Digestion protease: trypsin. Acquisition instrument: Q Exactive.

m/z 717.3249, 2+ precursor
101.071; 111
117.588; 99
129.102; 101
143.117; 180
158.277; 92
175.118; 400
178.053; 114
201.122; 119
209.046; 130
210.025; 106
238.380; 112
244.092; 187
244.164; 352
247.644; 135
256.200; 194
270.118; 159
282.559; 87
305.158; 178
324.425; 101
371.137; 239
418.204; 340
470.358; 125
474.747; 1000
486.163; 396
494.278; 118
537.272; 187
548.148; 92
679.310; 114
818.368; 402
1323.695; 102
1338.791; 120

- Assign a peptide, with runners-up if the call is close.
  (-17.03)-QMQDIPEDRYR
Confidence: 0.99

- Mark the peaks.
  imm(Q) 101.071
y1 175.118
internal-QD 244.092
b3 371.137
y6^2+ 418.204
y7^2+ 474.747
b4 486.163
y3 494.278
y6-17 818.368

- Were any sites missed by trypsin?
  1, located after R9.